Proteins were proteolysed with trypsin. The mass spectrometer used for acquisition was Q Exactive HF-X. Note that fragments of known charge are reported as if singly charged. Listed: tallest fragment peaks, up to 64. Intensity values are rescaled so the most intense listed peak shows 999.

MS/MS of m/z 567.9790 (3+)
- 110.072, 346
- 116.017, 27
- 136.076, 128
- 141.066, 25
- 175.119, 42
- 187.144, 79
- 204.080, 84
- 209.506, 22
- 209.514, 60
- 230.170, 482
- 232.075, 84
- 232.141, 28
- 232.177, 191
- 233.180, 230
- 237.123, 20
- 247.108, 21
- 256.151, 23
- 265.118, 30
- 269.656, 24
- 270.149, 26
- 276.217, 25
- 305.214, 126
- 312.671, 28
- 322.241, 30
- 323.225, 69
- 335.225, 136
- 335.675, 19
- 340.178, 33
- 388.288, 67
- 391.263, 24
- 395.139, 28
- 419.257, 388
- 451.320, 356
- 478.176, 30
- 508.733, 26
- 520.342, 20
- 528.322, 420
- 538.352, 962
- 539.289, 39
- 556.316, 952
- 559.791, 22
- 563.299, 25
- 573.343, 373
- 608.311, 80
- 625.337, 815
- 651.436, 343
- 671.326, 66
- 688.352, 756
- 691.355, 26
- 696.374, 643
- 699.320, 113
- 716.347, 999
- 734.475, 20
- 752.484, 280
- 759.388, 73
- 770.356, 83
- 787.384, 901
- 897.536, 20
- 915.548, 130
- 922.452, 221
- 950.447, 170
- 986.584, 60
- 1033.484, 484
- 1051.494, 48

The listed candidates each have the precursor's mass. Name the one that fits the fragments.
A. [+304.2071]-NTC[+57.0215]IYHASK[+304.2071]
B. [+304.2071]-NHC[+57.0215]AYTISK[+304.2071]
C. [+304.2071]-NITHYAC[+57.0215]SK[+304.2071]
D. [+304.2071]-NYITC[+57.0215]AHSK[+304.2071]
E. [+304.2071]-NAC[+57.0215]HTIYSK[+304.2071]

Option: B; peptide: [+304.2071]-NHC[+57.0215]AYTISK[+304.2071]. For the b and y ions, the match counts are 3 for A, 12 for B, 3 for C, 3 for D and 5 for E.

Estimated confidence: very high, 99%
Explained peaks:
- y1 +K[+304.2071], 451.320
- y2 +S, 538.352
- y3 +I, 651.436
- y4 +T, 752.484
- y5 +Y, 915.548
- y6 +A, 986.584
- b1 +[+304.2071]-N, 419.257
- b2 +H, 556.316
- b3 +C[+57.0215], 716.347
- b4 +A, 787.384
- b5 +Y, 950.447
- b6 +T, 1051.494
- y2-H2O, 520.342
- y4-H2O, 734.475
- y5-H2O, 897.536
- b2-NH3, 539.289
- b2-H2O^2+, 269.656
- b2-NH3^2+, 270.149
- b3-NH3, 699.320
- b4-NH3, 770.356
- b6-H2O, 1033.484
- a1, 391.263
- a2, 528.322
- a3, 688.352
- a4, 759.388
- a5, 922.452
- int C[+57.0215]A-CO, 204.080
- int C[+57.0215]A, 232.075
- int YT-CO, 237.123
- int YT-H2O, 247.108
- int YT, 265.118
- int C[+57.0215]AY, 395.139
- imm. H, 110.072
- imm. Y, 136.076
- whole tag, 305.214